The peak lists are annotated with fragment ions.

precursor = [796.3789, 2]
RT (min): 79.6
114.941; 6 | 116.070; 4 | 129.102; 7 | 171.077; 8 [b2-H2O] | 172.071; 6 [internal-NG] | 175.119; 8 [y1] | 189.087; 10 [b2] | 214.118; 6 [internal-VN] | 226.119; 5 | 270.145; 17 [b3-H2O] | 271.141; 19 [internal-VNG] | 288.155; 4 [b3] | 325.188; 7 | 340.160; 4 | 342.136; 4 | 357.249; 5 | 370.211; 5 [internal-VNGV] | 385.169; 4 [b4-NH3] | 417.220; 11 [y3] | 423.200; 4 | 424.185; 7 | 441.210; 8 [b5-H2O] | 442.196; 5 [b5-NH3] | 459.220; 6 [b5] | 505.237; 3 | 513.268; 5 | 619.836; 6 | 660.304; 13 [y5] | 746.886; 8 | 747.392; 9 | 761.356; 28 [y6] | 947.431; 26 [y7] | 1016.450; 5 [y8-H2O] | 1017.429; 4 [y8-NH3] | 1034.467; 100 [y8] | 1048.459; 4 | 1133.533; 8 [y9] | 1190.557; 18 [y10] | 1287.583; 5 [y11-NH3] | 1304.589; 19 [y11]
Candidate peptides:
- STVNGVSWTNENQR: very high
Mods: none | Precursor mass error: +2.9 ppm | Explained intensity: 80% | Cleavages seen: 10 of 13 | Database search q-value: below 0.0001 | Protein: Nuclear receptor coactivator (Ncoa3, Q05BA5) | Species: Mus musculus | Residues the ladder does not order: S1-T2, N10-E11, N12-Q13

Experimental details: The sample was taken from Mus musculus. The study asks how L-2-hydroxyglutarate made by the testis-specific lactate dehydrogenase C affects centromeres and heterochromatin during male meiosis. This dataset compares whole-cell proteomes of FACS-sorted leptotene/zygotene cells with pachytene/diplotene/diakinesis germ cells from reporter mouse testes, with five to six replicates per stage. The enzyme used for digestion was trypsin. Spectra from Q Exactive Plus, fragmentation method HCD.